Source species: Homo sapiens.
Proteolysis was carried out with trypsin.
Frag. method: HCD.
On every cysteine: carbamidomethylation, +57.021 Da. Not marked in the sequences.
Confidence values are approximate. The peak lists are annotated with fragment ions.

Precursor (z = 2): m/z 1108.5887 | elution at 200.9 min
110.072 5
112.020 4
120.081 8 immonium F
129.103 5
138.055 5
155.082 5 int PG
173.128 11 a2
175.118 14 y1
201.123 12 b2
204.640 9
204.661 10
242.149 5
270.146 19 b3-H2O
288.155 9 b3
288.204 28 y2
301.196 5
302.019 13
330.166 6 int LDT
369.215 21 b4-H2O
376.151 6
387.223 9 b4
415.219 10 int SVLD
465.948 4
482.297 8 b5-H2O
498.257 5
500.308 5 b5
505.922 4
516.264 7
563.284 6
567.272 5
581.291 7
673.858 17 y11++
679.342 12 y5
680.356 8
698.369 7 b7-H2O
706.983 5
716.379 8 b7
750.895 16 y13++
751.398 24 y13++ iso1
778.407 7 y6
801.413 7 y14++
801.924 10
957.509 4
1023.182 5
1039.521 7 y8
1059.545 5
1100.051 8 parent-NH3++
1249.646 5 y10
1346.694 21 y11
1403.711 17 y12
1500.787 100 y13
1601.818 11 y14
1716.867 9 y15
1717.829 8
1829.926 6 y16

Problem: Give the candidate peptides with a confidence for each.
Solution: {"TVSVLDTPGPPINFVFEDIR": "very high"}

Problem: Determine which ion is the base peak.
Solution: Ion y13 is the peak at m/z 1500.787: the last 13 residues (PGPPINFVFEDIR), charge 1+.

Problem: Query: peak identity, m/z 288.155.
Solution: mz=288.155; ion=b3; description=the first 3 residues (TVS), charge 1+